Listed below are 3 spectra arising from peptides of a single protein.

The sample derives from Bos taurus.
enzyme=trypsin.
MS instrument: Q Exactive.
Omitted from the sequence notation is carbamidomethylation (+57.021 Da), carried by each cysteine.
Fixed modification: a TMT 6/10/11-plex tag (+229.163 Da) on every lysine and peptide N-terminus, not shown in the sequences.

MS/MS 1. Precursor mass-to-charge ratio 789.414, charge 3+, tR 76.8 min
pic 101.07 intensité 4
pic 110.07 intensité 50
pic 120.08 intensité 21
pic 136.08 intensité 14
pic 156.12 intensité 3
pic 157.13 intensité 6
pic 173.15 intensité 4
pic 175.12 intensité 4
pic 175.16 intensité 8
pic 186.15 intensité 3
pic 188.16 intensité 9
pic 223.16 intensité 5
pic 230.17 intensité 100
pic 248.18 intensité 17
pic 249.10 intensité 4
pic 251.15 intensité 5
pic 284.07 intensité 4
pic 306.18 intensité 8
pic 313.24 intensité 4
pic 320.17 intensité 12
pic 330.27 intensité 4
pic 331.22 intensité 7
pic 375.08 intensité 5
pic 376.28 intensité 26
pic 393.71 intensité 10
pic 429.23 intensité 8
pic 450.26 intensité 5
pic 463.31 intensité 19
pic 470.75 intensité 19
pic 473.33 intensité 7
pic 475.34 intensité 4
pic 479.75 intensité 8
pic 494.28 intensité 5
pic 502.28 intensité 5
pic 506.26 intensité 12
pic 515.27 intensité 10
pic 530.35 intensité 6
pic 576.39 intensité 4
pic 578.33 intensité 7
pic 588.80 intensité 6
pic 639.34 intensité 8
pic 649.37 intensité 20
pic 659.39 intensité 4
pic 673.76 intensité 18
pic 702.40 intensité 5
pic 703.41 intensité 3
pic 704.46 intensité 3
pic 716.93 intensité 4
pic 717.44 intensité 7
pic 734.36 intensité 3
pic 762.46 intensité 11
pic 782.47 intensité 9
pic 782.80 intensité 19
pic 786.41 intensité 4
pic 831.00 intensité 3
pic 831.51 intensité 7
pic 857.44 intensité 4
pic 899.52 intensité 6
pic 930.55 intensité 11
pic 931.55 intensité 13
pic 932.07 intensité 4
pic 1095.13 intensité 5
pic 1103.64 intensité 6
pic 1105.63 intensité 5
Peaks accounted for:
376.28 → y1 +K
463.31 → y2 +S
578.33 → y3 +D
649.37 → y4 +A
762.46 → y5 +L
899.52 → y6 +H
450.26 → y6++
502.28 → b3 +ANS
639.34 → b4 +H
320.17 → b4++
786.41 → b5 +F
393.71 → b5++
857.44 → b6 +A
429.23 → b6++
479.75 → b7++ +T
515.27 → b8++ +A
588.80 → b9++ +F
734.36 → b11++ +YQ
470.75 → b7-H2O++
506.26 → b8-H2O++
223.16 → int HL-CO
251.15 → int HL
101.07 → Q immonium
110.07 → H immonium
120.08 → F immonium
136.08 → Y immonium
230.17 → cleaved tag
Top candidate: ANSHFATAFYQHLADSK
Est. probability: 0.99

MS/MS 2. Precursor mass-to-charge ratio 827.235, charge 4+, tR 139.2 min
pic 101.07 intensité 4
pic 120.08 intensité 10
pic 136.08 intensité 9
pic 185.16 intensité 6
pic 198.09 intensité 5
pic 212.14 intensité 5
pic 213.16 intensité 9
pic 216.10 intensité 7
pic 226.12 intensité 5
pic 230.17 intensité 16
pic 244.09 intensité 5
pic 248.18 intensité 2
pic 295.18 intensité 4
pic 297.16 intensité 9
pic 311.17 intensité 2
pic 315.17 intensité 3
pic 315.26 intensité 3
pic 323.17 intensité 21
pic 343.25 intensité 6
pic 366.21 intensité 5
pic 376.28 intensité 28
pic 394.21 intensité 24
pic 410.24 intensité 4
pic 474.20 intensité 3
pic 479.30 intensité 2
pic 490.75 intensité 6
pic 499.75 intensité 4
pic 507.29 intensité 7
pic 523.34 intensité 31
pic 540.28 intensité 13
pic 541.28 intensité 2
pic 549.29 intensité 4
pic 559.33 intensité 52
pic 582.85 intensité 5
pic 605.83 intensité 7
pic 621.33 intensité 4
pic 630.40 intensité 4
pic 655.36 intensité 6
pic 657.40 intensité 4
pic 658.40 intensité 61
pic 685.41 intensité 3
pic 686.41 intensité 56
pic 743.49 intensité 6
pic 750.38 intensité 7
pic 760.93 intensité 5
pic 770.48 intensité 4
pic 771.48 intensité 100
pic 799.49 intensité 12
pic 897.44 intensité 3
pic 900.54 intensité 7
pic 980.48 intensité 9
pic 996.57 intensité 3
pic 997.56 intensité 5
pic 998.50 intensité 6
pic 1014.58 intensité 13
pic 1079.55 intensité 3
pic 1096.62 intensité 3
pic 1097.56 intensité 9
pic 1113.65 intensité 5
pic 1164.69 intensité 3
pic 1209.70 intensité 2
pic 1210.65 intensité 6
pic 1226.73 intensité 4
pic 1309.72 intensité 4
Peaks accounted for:
376.28 → y1 +K
523.34 → y2 +F
686.41 → y3 +Y
799.49 → y4 +I
900.54 → y5 +T
1014.58 → y6 +N
1113.65 → y7 +V
1226.73 → y8 +L
343.25 → b1 +I
559.33 → b3 +TD
658.40 → b4 +V
771.48 → b5 +I
1164.69 → b9
996.57 → y6-H2O
997.56 → y6-NH3
1096.62 → y7-NH3
1209.70 → y8-NH3
315.26 → a1
630.40 → a4
743.49 → a5
185.16 → int VI-CO
198.09 → int NT-H2O
213.16 → int VI
216.10 → int NT
226.12 → int PQ
244.09 → int NE
297.16 → int PQA
315.17 → int VNT
323.17 → int PPQ
394.21 → int PPQA
410.24 → int PQAI
507.29 → int PPQAI
621.33 → int PPQAIN
101.07 → Q immonium
120.08 → F immonium
136.08 → Y immonium
230.17 → cleaved tag
Top candidate: ITDVIPPQAINEFTVLVLVNTIYFK
Est. probability: 0.99

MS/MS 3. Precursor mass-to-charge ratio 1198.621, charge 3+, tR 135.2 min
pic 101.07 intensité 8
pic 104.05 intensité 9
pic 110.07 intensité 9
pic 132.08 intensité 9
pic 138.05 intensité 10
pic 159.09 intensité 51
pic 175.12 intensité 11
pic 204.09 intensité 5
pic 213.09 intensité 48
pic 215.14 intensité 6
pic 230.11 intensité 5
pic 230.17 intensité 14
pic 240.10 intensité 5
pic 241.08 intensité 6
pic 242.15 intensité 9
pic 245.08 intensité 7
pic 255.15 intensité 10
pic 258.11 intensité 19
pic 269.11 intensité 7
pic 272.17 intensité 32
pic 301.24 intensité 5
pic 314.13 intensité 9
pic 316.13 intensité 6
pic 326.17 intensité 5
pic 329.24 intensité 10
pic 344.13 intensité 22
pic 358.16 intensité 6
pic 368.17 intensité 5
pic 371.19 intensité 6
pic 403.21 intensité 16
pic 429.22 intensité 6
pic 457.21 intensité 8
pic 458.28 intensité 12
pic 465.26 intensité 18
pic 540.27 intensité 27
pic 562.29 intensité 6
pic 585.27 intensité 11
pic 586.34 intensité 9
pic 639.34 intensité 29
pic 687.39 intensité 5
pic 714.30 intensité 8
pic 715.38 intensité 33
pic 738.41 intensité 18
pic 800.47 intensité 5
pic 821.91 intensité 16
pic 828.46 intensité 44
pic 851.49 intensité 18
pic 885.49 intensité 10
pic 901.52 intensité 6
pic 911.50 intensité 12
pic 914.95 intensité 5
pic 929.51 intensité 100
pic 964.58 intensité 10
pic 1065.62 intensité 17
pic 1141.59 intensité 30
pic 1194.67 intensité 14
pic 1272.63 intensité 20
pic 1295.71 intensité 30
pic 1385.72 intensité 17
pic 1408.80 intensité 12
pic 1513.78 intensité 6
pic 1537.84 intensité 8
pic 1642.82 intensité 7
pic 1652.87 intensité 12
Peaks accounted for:
175.12 → y1 +R
272.17 → y2 +P
403.21 → y3 +M
540.27 → y4 +H
639.34 → y5 +V
738.41 → y6 +V
851.49 → y7 +L
964.58 → y8 +L
1065.62 → y9 +T
1194.67 → y10 +E
1295.71 → y11 +T
1408.80 → y12 +L
1537.84 → y13 +E
1652.87 → y14 +D
329.24 → b1 +V
458.28 → b2 +E
586.34 → b3 +Q
715.38 → b4 +E
828.46 → b5 +L
929.51 → b6 +T
1141.59 → b8 +PD
1272.63 → b9 +M
1385.72 → b10 +L
1513.78 → b11 +Q
1642.82 → b12 +E
255.15 → y2-NH3
911.50 → b6-H2O
301.24 → a1
800.47 → a5
901.52 → a6
213.09 → int PD
215.14 → int LT
230.11 → int EQ-CO
240.10 → int EQ-H2O
242.15 → int LQ
245.08 → int DE
258.11 → int EQ
269.11 → int HM
314.13 → int TPD
316.13 → int EW
344.13 → int PDM
358.16 → int LDE
368.17 → int VHM
371.19 → int QEL
429.22 → int EWL
457.21 → int PDML
585.27 → int PDMLQ
101.07 → Q immonium
104.05 → M immonium
110.07 → H immonium
159.09 → W immonium
230.17 → cleaved tag
Top candidate: VEQELTPDMLQEWLDELTETLLVVHMPR
Est. probability: 0.99

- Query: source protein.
  Antithrombin-III (SERPINC1, P41361).

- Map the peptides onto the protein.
  ANSHFATAFYQHLADSK (87-103), ITDVIPPQAINEFTVLVLVNTIYFK (231-255), VEQELTPDMLQEWLDELTETLLVVHMPR (328-355).

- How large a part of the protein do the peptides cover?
  Coverage: 70 of 465 residues, 15%.